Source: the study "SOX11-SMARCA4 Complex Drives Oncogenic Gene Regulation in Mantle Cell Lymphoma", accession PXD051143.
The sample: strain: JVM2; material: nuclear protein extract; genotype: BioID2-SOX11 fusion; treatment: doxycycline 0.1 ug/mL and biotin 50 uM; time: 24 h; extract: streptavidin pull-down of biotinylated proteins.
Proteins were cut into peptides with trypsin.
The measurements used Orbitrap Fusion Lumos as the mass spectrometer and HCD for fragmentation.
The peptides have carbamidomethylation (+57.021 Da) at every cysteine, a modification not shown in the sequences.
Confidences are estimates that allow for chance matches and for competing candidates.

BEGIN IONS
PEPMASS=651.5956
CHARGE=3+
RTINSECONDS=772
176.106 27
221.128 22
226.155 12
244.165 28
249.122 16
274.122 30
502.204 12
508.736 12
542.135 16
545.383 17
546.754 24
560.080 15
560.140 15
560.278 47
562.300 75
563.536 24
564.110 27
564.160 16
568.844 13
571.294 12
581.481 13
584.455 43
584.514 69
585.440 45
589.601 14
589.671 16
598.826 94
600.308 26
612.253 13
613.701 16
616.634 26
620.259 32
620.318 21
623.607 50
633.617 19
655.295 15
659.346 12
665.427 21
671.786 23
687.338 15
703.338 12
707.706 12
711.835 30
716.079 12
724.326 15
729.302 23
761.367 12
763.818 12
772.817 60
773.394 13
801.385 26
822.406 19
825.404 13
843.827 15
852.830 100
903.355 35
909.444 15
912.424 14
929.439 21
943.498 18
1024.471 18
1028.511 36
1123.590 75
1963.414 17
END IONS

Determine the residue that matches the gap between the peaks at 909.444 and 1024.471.
Observed difference: 115.027. Matching residue: aspartate (D). Residue mass: 115.027.

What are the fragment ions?
724.326: y5 | 909.444: y7 | 1024.471: y8 | 671.786: y11^2 | 729.302: y12^2 | 772.817: y13^2 | 852.830: y14^2 | 903.355: y15^2 | 249.122: b2 | 763.818: y13-H2O^2 | 843.827: y14-H2O^2 | 221.128: a2

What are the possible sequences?
FTCSDCSADGKEQYER [99%]